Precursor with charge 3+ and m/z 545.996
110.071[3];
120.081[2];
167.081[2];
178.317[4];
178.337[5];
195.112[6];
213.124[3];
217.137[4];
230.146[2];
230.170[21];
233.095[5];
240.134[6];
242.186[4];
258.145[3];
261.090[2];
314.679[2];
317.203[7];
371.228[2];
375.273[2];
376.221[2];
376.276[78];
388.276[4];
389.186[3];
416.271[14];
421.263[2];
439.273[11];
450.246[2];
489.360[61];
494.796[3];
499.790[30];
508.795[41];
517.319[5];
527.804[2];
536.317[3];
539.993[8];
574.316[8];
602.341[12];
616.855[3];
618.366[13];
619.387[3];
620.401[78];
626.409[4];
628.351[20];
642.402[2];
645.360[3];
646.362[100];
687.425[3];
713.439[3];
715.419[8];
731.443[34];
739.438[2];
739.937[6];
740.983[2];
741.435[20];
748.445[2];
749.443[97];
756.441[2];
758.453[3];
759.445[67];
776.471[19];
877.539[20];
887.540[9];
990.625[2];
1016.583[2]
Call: SVETLK(+229.16)EMIK(+229.16) - low
Measured neutral mass: 1634.966 Da
Ions assigned:
- y4, 749.443
- y1, 376.276
- y3, 620.401
- y2, 489.360
- b7++, 508.795
- b7-H2O++, 499.790
- tag ion, 230.170
- b6, 887.540
- b8++, 574.316
- precursor-H2O+++, 539.993
- internal EM-CO, 233.095
- internal EM, 261.090
- b7, 1016.583

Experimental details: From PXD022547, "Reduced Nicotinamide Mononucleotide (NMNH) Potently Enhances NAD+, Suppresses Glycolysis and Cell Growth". The material is from Homo sapiens. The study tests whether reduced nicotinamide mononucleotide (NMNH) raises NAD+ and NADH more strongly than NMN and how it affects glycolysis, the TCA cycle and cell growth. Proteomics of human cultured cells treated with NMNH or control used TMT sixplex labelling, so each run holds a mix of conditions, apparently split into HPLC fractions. Experimental condition: material: cultured cells. The protease here was trypsin. MS instrument: Orbitrap Fusion Lumos | fragmentation: HCD.